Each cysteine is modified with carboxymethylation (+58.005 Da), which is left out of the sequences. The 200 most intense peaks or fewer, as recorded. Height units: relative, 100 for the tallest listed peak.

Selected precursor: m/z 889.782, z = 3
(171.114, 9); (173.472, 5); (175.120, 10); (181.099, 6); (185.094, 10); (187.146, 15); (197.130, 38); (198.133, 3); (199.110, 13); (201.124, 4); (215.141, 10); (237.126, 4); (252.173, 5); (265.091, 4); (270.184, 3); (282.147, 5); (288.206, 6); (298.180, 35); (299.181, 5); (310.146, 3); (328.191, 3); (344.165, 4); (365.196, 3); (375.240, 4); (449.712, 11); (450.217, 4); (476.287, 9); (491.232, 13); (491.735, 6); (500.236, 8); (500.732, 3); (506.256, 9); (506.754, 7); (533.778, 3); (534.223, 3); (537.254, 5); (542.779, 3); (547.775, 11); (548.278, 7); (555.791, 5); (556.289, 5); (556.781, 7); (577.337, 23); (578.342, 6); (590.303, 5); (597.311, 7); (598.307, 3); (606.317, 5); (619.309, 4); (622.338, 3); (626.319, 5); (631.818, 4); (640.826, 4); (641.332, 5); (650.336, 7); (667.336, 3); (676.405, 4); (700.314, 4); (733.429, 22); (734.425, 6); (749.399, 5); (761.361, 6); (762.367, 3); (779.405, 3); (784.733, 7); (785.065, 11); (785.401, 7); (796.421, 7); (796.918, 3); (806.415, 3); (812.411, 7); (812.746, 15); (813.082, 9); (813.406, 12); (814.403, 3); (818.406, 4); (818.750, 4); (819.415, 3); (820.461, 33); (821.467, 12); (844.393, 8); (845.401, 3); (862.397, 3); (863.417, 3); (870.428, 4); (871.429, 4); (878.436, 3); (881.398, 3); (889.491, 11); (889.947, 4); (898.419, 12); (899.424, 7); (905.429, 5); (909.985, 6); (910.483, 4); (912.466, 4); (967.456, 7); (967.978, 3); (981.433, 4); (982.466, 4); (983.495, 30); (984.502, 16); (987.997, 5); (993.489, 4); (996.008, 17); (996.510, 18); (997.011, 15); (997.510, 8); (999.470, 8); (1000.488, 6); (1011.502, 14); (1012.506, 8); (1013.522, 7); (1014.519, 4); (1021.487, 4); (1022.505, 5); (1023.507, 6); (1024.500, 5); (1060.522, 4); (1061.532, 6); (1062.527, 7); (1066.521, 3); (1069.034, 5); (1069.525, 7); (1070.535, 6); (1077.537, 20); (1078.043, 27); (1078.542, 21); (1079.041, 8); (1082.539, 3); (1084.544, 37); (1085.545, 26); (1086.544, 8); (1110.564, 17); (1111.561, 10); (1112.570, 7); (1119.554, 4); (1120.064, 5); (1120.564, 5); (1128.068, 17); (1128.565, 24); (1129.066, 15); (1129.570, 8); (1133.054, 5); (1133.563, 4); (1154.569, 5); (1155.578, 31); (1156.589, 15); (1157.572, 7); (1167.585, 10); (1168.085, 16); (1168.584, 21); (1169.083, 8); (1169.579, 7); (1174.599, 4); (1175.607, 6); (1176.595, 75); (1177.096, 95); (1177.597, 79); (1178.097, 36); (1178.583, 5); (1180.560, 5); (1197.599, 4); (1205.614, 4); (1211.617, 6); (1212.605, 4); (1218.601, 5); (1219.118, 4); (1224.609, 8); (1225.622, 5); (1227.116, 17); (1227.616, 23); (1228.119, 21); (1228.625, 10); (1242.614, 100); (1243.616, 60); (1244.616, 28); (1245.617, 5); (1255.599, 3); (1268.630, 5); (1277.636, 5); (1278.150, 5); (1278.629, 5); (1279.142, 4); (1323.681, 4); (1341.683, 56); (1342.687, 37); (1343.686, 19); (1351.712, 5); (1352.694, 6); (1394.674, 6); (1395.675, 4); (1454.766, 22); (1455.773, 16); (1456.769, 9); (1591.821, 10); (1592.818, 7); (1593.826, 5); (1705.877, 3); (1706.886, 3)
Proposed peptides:
1. LTTPTYGDLNHLVSATM[Dioxidation]SGVTTSLR, probability 0.90
Elemental formula: C113H187N31O41S
Intensity explained: 71%
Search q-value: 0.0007
Neutral mass: 2666.324 Da
Residues whose order the peaks leave open: G7-D8
Assignments: y1+ = 175.120, y2+ = 288.206, y3+ = 375.240, y4+ = 476.287, y5+ = 577.337, y6+ = 676.405, y7+ = 733.429, y8+ = 820.461, y9+ = 983.495, y10+ = 1084.544, y10++ = 542.779, y11+ = 1155.578, y12+ = 1242.614, y13+ = 1341.683, y14+ = 1454.766, y15+ = 1591.821, y15++ = 796.421, y16+ = 1705.877, y17++ = 909.985, y19++ = 996.008, y20++ = 1077.537, y21++ = 1128.068, y22++ = 1176.595, y22+++ = 784.733, y23++ = 1227.116, y24++ = 1277.636, b2+ = 215.141, b18++ = 967.978, y10-H2O+ = 1066.521, y12-H2O+ = 1224.609, y13-H2O+ = 1323.681, y20-NH3++ = 1069.034, y21-NH3++ = 1119.554, y22-H2O++ = 1167.585, y22-NH3++ = 1168.085, y23-NH3++ = 1218.601, y24-H2O++ = 1268.630, b2-H2O+ = 197.130, b3-H2O+ = 298.180, a2+ = 187.146, internal-TP-CO = 171.114, internal-TP-H2O = 181.099, internal-TP = 199.110, internal-VT = 201.124, internal-LNH = 365.196, internal-PTYGD = 534.223, b2-H2O+ isotope = 198.133, b3-H2O+ isotope = 299.181, y5+ isotope = 578.342, y7+ isotope = 734.425, y22+++ isotope = 785.065, y22+++ 2nd isotope = 785.401, y15++ isotope = 796.918, y8+ isotope = 821.467, y17++ isotope = 910.483, y9+ isotope = 984.502, y19++ isotope = 996.510, y19++ 2nd isotope = 997.011, y19++ 3rd isotope = 997.510, y20++ isotope = 1078.043, y20++ 2nd isotope = 1078.542, y20++ 3rd isotope = 1079.041, y10+ isotope = 1085.545, y10+ 2nd isotope = 1086.544, y21-NH3++ isotope = 1120.064, y21-NH3++ 2nd isotope = 1120.564, y21++ isotope = 1128.565, y21++ 2nd isotope = 1129.066, y21++ 3rd isotope = 1129.570, y11+ isotope = 1156.589, y22-NH3++ isotope = 1168.584, y22-NH3++ 2nd isotope = 1169.083, y22-NH3++ 3rd isotope = 1169.579, y22++ isotope = 1177.096, y22++ 2nd isotope = 1177.597, y22++ 3rd isotope = 1178.097, y12-H2O+ isotope = 1225.622, y23++ isotope = 1227.616, y23++ 2nd isotope = 1228.119, y23++ 3rd isotope = 1228.625, y12+ isotope = 1243.616, y12+ 2nd isotope = 1244.616, y12+ 3rd isotope = 1245.617, y13+ isotope = 1342.687, y13+ 2nd isotope = 1343.686, y14+ isotope = 1455.773, y14+ 2nd isotope = 1456.769, y15+ isotope = 1592.818, y15+ 2nd isotope = 1593.826, y16+ isotope = 1706.886

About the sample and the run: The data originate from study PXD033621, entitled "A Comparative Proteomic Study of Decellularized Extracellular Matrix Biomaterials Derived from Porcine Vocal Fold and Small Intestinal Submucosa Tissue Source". The sample was prepared from Sus scrofa. Sample conditions: material: small intestinal submucosa; treatment: decellularized (commercial). Proteolysis was carried out with trypsin. The mass spectrometer was Orbitrap Fusion.